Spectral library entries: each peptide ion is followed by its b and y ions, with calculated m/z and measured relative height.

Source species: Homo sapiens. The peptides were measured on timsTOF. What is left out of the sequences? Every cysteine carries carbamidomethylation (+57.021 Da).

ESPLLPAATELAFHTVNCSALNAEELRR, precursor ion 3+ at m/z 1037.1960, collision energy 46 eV
314.135 42 b3
427.219 55 b4
536.299 36 y9^2+
540.303 100 b5
766.386 15 y13^2+
779.430 10 b8
896.467 29 b17^2+
958.973 26 y16^2+
994.492 26 y17^2+
1009.520 14 b10
1051.034 27 y18^2+
1115.555 36 y19^2+
1122.604 24 b11
1166.079 35 y20^2+
1201.598 17 y21^2+
1237.116 26 y22^2+
1285.643 67 y23^2+
1342.185 10 y24^2+
1398.727 39 y25^2+
1447.253 19 y26^2+

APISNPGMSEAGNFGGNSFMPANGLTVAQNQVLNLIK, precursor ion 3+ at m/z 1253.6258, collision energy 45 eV
483.256 68 b5
487.324 54 y4
600.408 74 y5
637.330 49 b7
699.476 63 y6
768.371 63 b8
897.018 39 y17^2+
941.578 100 y8
962.538 43 y18^2+
984.445 24 b10
1055.483 28 b11
1069.636 32 y9
1140.674 68 y10
1193.631 22 y23^2+
1226.547 24 b13
1267.165 96 y24^2+
1340.790 76 y12
1373.615 41 b14
1430.637 30 b15
1695.975 32 y16

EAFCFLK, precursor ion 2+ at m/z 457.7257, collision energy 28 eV
260.197 24 y2
407.265 25 y3
567.296 100 y4
655.254 9 b5
714.364 54 y5
785.401 16 y6

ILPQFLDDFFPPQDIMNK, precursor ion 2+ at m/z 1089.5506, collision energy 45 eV
261.156 47 y2
392.196 39 y3
599.355 26 b5
712.439 30 b6
845.419 45 y7
942.471 100 y8
942.493 23 b8
1089.540 21 y9
1089.562 62 b9
1236.608 27 y10
1236.630 26 b10
1579.746 22 y13

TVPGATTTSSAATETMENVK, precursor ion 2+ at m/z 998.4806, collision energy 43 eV
201.123 44 b2
360.224 72 y3
620.307 45 y5
628.330 42 b7
721.355 92 y6
729.378 30 b8
850.398 40 y7
903.442 60 b10
951.445 98 y8
974.479 50 b11
1022.482 60 y9
1045.516 59 b12
1093.519 48 y10
1180.551 100 y11
1267.583 41 y12
1368.631 61 y13
1376.654 46 b15
1469.679 27 y14

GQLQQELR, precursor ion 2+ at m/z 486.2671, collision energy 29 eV
288.203 100 y2
417.246 67 y3
545.304 65 y4
555.289 69 b5
673.363 65 y5
684.331 49 b6
786.447 69 y6

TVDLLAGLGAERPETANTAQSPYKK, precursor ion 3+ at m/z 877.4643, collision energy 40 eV
316.150 37 b3
411.229 33 y7^2+
429.234 17 b4
518.775 38 y9^2+
535.324 32 y4
542.318 44 b5
613.356 16 b6
622.356 27 y5
669.338 33 y12^2+
670.377 36 b7
783.461 28 b8
821.452 44 y7
840.483 17 b9
860.437 31 y15^2+
905.471 54 b18^2+
922.499 26 y8
924.466 82 y17^2+
981.008 27 y18^2+
1009.519 29 y19^2+
1036.542 22 y9
1045.037 59 y20^2+
1101.579 33 y21^2+
1158.121 36 y22^2+
1215.635 100 y23^2+

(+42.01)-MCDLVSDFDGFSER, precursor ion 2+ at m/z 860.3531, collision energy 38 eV
304.162 42 y2
334.089 24 b2
391.194 43 y3
449.116 95 b3
538.262 29 y4
562.200 96 b4
595.283 54 y5
661.268 63 b5
710.310 17 y6
748.300 45 b6
857.379 31 y7
863.327 26 b7
972.406 35 y8
1059.438 100 y9
1158.506 16 y10
1271.590 29 y11
1386.617 31 y12

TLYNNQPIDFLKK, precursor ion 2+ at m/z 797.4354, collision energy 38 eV
215.139 50 b2
378.202 22 b3
388.292 50 y3
492.245 16 b4
535.360 43 y4
606.288 13 b5
650.387 26 y5
734.347 26 b6
831.400 31 b7
860.524 100 y7
944.484 15 b8
988.583 33 y8
1059.510 21 b9
1102.625 25 y9
1216.668 42 y10
1319.663 18 b11
1379.732 16 y11

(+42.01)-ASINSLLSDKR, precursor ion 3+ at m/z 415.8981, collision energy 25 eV
466.762 100 y8^2+
523.304 79 y9^2+
618.357 41 y5
731.441 22 y6
741.414 51 b7
828.446 24 b8
932.516 49 y8
943.473 34 b9